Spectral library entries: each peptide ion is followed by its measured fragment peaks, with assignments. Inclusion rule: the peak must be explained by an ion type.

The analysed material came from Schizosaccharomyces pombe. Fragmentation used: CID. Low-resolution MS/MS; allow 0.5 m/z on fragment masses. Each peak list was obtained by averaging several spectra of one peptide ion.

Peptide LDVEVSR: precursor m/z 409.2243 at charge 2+
175.10, 12% = y1+;
201.10, 9% = a2+;
229.10, 24% = b2+;
262.10, 10% = y2+;
295.20, 10% = y5++;
310.10, 3% = b3-H2O+;
328.10, 8% = b3+;
361.10, 32% = y3+;
472.20, 18% = y4-H2O+;
473.40, 5% = y4-H2O+ isotope;
490.30, 47% = y4+;
589.30, 100% = y5+;
590.40, 10% = y5+ isotope;
704.50, 10% = y6+
Conf.: 99%

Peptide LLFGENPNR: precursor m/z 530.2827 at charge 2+
199.20, 10% = a2+;
227.10, 14% = b2+;
374.20, 4% = b3+;
386.20, 16% = y3+;
387.30, 1% = y3+ isotope;
417.30, 62% = y7++;
431.10, 2% = b4+;
473.80, 4% = y8++;
500.30, 18% = y4+;
501.40, 3% = y4+ isotope;
521.00, 15% = prec-H2O++;
542.30, 2% = b5-H2O+;
560.40, 4% = b5+;
629.40, 9% = y5+;
630.40, 2% = y5+ isotope;
657.40, 4% = b6-NH3+;
674.20, 5% = b6+;
686.30, 32% = y6+;
687.30, 6% = y6+ isotope;
833.40, 100% = y7+;
834.40, 16% = y7+ isotope
Conf.: 99%

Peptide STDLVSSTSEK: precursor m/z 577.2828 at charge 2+
189.10, 4% = b2+;
304.10, 17% = b3+;
417.00, 15% = b4+ or y8-H2O++;
498.10, 13% = b5-H2O+;
516.20, 34% = b5+;
638.20, 100% = y6+;
639.30, 25% = y6+ isotope;
737.50, 70% = y7+;
791.40, 15% = b8+;
965.50, 14% = y9+
Conf.: 99%